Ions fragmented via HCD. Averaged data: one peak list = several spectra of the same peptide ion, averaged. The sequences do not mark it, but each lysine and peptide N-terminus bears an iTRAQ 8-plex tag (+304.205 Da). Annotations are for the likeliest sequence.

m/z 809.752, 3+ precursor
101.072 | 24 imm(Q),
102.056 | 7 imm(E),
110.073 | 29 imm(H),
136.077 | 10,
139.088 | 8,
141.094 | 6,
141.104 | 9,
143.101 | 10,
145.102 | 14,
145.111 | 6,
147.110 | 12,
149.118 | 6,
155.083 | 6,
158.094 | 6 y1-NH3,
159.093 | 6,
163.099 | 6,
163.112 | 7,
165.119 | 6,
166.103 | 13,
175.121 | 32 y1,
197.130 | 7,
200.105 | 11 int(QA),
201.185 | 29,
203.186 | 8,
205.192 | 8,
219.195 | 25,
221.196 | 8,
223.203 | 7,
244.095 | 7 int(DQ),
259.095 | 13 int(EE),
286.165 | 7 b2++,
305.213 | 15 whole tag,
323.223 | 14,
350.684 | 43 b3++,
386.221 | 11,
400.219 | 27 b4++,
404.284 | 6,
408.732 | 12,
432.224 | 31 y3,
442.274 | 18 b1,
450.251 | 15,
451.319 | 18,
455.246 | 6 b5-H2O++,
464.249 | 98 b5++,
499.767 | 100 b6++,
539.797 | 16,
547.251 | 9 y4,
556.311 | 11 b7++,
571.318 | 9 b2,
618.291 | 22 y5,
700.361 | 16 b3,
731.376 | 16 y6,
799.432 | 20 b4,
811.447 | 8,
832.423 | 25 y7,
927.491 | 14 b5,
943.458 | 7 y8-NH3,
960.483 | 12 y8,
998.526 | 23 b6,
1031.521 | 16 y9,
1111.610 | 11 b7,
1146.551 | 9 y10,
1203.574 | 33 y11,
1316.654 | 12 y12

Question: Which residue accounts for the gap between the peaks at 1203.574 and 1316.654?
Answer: A difference of 113.080 is observed; it matches leucine or isoleucine (L/I), residue mass 113.084.

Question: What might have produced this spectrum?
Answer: HEEVQALLGDAQTIADQER, 0.99

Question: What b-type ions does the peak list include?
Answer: b1, b2, b3, b4, b5, b6 and b7.

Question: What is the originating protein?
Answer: Peptide chain release factor RF1 (prfA, P0A7I0), residues 16 to 34.